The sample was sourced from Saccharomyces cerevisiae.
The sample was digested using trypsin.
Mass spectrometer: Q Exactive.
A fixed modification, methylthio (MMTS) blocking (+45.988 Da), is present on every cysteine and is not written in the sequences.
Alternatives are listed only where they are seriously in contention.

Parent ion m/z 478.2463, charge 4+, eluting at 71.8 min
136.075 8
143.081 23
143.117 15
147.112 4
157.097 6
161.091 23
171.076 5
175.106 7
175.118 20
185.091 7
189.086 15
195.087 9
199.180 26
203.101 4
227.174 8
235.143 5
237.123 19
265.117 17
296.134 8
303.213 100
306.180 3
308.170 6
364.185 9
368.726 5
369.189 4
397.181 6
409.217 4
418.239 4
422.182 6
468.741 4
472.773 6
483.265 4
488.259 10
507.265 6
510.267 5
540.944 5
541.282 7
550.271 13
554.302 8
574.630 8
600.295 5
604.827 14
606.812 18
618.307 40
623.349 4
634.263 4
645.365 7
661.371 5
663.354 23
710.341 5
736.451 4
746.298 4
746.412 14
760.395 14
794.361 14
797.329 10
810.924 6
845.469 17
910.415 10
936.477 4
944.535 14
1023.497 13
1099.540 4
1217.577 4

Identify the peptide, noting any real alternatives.
#1 STTTGHLIYK[Methyl]CGGIDKR, probability 90%

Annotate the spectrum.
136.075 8 imm. Y
143.081 23 none
143.117 15 none
147.112 4 none
157.097 6 none
161.091 23 a2
171.076 5 b2-H2O
175.106 7 internal-TT-CO
175.118 20 y1
185.091 7 internal-TT-H2O
189.086 15 b2
195.087 9 internal-GH
199.180 26 internal-LI-CO
203.101 4 internal-TT
227.174 8 internal-LI
235.143 5 none
237.123 19 none
265.117 17 none
296.134 8 internal-TGH
303.213 100 y2
306.180 3 internal-YK[Methyl]
308.170 6 internal-GHL
364.185 9 none
368.726 5 none
369.189 4 none
397.181 6 internal-TTGH
409.217 4 internal-TGHL
418.239 4 y3
422.182 6 none
468.741 4 y8²⁺
472.773 6 none
483.265 4 none
488.259 10 y12³⁺
507.265 6 y13³⁺
510.267 5 none
540.944 5 y14³⁺
541.282 7 y14³⁺ M+1
550.271 13 y9²⁺
554.302 8 none
574.630 8 y15³⁺
600.295 5 none
604.827 14 none
606.812 18 y10²⁺
618.307 40 none
623.349 4 none
634.263 4 none
645.365 7 y6
661.371 5 none
663.354 23 y11²⁺
710.341 5 none
736.451 4 none
746.298 4 none
746.412 14 none
760.395 14 y13²⁺
794.361 14 y7
797.329 10 none
810.924 6 y14²⁺
845.469 17 none
910.415 10 none
936.477 4 y8
944.535 14 none
1023.497 13 none
1099.540 4 y9
1217.577 4 none

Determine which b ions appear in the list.
b2.